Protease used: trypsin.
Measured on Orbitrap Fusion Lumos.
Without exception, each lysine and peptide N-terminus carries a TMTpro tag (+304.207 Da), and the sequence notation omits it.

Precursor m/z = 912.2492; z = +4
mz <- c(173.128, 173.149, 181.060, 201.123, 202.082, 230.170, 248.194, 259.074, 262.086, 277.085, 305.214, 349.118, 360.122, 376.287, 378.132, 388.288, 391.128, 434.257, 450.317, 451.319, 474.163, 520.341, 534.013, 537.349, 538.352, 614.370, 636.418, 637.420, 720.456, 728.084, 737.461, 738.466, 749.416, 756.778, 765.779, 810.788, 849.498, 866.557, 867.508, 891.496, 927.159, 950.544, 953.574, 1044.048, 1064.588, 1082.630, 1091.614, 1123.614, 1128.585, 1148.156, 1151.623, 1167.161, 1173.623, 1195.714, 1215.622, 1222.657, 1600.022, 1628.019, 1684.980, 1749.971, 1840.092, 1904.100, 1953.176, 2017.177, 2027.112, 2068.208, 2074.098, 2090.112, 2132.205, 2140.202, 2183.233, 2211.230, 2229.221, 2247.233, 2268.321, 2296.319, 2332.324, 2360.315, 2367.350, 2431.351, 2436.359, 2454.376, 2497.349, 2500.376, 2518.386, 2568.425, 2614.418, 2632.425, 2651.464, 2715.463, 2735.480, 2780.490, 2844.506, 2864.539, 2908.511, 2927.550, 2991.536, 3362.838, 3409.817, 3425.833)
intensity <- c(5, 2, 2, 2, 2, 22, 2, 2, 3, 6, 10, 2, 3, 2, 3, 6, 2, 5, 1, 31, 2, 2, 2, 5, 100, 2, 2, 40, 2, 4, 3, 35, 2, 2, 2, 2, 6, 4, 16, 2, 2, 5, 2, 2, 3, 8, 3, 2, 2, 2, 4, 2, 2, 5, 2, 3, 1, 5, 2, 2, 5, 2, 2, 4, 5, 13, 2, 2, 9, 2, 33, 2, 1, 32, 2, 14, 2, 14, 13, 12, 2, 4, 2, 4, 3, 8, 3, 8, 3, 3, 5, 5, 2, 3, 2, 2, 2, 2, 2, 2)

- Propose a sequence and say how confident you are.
  EKSELKM(ox)EIDDLASNM(ox)ETVSK (confidence 99%)

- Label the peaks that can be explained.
  538.35 -> y2+, 637.42 -> y3+, 738.47 -> y4+, 2183.23 -> b11-CH4SO+, 2247.23 -> b11+, 451.32 -> y1+, 867.51 -> y5+, 2296.32 -> b12-CH4SO+, 2360.32 -> b12+, 2367.35 -> b13-CH4SO+, 2068.21 -> b10-CH4SO+, 2431.35 -> b13+, 305.21 -> tag ion, 2132.21 -> b10+, 2632.43 -> b15+, 1082.63 -> b4+, 2568.43 -> b15-CH4SO+, 849.50 -> y5-H2O+, 277.09 -> int. M(ox)E, 1628.02 -> b6+, 1840.09 -> b8-CH4SO+, 1195.71 -> b5+, 950.54 -> y6-CH4SO+, 173.13 -> int. TV-CO, 434.26 -> b1+, 2017.18 -> b9+, 2454.38 -> b14-CH4SO+, 1151.62 -> y8-CH4SO+, 2500.38 -> b14-H2O+, 866.56 -> b2+, 2715.46 -> b16-CH4SO+, 360.12 -> int. M(ox)ET-H2O, 2614.42 -> b15-H2O+, 262.09 -> int. NM(ox), 1064.59 -> y7-CH4SO+, 2518.39 -> b14+, 1222.66 -> y9-CH4SO+, 378.13 -> int. M(ox)ET, 520.34 -> y2-H2O+, 720.46 -> y4-H2O+, 1215.62 -> y8+, 349.12 -> int. SNM(ox), 1904.10 -> b8+, 2844.51 -> b17-CH4SO+, 201.12 -> int. TV, 1953.18 -> b9-CH4SO+, 202.08 -> int. SN, 391.13 -> int. NM(ox)E, 2332.32 -> a12+, 2908.51 -> b17+, 1128.59 -> y7+, 259.07 -> int. M(ox)E-H2O, 2991.54 -> b18-H2O+, 927.16 -> b16+++, 1600.02 -> a6+, 2229.22 -> b11-H2O+

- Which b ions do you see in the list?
  b1, b2, b4, b5, b6, b8, b9, b10, b11, b12, b13, b14, b15, b16 and b17.

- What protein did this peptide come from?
  Myosin-4 (Myh4, Q5SX39), residues 1224 to 1244.